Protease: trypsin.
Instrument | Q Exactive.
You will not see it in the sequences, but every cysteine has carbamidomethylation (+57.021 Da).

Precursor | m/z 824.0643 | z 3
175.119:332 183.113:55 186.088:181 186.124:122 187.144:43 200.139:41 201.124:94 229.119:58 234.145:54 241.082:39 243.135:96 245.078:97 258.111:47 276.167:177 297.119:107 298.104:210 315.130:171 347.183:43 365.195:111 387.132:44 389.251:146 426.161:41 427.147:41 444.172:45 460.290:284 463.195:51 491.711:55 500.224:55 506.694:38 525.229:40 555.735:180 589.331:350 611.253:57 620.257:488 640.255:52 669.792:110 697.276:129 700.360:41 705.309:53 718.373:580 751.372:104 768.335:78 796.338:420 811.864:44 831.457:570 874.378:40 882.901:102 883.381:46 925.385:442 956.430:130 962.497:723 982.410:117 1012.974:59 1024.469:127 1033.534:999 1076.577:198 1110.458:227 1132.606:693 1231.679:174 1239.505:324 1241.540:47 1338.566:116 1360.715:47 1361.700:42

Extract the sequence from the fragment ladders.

The precursor's neutral mass is 2469.171 Da, given m/z 824.0643 and charge 3+.

y series, read from the C-terminus, beginning at water plus a proton (19.018):
y1 175.119: +156.101 = R
y2 276.167: +101.048 = T
y3 389.251: +113.084 = L/I
y4 460.290: +71.039 = A
y5 589.331: +129.041 = E
y6 718.373: +129.042 = E
y7 831.457: +113.084 = L/I
y8 962.497: +131.040 = M
y9 1033.534: +71.037 = A
y10 1132.606: +99.072 = V
y11 1231.679: +99.073 = V
y12 1360.715: +129.036 = E
Between the last y ion and the whole peptide (MH+): 1109.46 = an open gap

Reading from the N-terminal end, the b series starts at a proton (1.007):
b 365.195: +364.188 = an open gap
b 525.229: +160.034 = C(+57.02)
b 640.255: +115.026 = D
b 697.276: +57.021 = G
b 796.338: +99.062 = V
b 925.385: +129.047 = E
b 982.410: +57.025 = G
b 1110.458: +128.048 = Q
b 1239.505: +129.047 = E
b 1338.566: +99.061 = V

That gives [364.188 Da]CDGVEGQEVVAMLEEALTR; these steps do not settle the rest. Read L as L or I.

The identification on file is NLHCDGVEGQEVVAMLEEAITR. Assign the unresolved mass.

- NLH: calculated 364.186, observed 364.188
Whole peptide: calculated 2469.163 Da, measured 2469.171.

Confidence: 99%
Assigned peaks: 1033.534 (y9); 962.497 (y8); 1132.606 (y10); 718.373 (y6); 831.457 (y7); 620.257 (b11^2); 925.385 (b8); 796.338 (b7); 589.331 (y5); 175.119 (y1); 1239.505 (b11); 460.290 (y4); 1110.458 (b10); 186.088 (GQ internal); 555.735 (b10^2); 276.167 (y2); 1231.679 (y11); 315.130 (EGQ internal); 389.251 (y3); 697.276 (b6); 186.124 (y3-H2O^2); 982.410 (b9); 1338.566 (b12); 365.195 (b3); 669.792 (b12^2); 297.119 (EGQ-H2O internal); 243.135 (LE internal); 201.124 (VE-CO internal); 229.119 (VE internal); 611.253 (b11-H2O^2); 491.711 (b9^2); 640.255 (b5); 463.195 (b8^2); 1360.715 (y12); 258.111 (QE internal); 444.172 (EGQE internal); 347.183 (b3-H2O); 200.139 (a2); 700.360 (y6-H2O); 525.229 (b4)